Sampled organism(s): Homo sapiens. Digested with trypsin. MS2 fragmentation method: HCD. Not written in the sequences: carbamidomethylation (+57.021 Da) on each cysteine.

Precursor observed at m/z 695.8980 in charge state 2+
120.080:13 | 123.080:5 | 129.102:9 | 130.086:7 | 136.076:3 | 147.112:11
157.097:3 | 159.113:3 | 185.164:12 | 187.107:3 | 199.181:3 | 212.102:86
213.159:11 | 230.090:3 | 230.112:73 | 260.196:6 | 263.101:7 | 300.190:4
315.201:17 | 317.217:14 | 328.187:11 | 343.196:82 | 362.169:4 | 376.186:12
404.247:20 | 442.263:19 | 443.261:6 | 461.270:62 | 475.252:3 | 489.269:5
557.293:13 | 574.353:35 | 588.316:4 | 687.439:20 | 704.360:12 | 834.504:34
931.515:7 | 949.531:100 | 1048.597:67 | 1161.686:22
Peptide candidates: {"[+43.0058]-SVLVDFLIGSGLK": 0.99}
Mods: carbamylation on the N-terminus | Calculated monoisotopic mass: 1389.7868 Da | Precursor neutral mass: 1389.781 Da | Order not shown by the fragments: S1-V2
Fragment annotation:
ion	m/z
y1	147.112
y2	260.196
y3	317.217
y4	404.247
y5	461.270
y6	574.353
y7	687.439
y8	834.504
y9	949.531
y10	1048.597
y11	1161.686
b2	230.112
b3	343.196
b4	442.263
b5	557.293
b6	704.360
y1-18	129.102
y1-17	130.086
y3-17	300.190
y5-18	443.261
y9-18	931.515
b2-18	212.102
a3	315.201
int. VL-28	185.164
int. VL	213.159
int. DF	263.101
int. LVD	328.187
int. VDF	362.169
int. DFL	376.186
int. LVDF	475.252
int. DFLI	489.269
Imm-F	120.080